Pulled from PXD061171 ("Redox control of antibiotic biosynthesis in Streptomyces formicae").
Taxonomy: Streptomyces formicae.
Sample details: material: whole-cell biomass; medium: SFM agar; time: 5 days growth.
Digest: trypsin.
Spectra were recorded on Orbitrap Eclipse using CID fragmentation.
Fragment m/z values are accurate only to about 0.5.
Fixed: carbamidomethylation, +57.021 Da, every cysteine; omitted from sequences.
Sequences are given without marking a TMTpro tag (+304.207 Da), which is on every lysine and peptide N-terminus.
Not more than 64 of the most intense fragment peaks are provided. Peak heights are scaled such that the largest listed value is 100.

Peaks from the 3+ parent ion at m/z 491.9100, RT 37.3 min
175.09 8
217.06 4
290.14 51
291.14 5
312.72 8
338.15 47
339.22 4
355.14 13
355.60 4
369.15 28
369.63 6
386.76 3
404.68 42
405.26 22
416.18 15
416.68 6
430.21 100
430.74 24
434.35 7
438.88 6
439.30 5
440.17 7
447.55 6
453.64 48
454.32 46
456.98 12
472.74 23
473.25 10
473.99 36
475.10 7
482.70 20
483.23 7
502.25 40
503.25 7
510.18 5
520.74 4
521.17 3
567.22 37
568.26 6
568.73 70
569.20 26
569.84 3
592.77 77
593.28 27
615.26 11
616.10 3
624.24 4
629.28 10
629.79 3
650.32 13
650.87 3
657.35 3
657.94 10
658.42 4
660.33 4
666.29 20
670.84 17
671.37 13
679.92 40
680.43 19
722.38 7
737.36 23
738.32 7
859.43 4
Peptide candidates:
  EACGHIPDDR, 0.90
PTMs: only the fixed ones | Formula: C54[13C]7H97N17[15N]2O21S | Calculated monoisotopic mass: 1472.7003 Da | Cleavages seen: 6 of 9 | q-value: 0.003 | Observed mass: 1472.708 Da | Residues the ladder does not order: A2-G4, P7-D8
Peak identities:
  175.09 y1
  290.14 y2
  405.26 y3 or y7++
  430.21 b5++
  434.35 b1
  502.25 y4
  503.25 y4 13C
  520.74 y9++
  592.77 b8++
  615.26 y5
  616.10 y5 13C
  650.32 b9++
  722.38 b4
  859.43 b5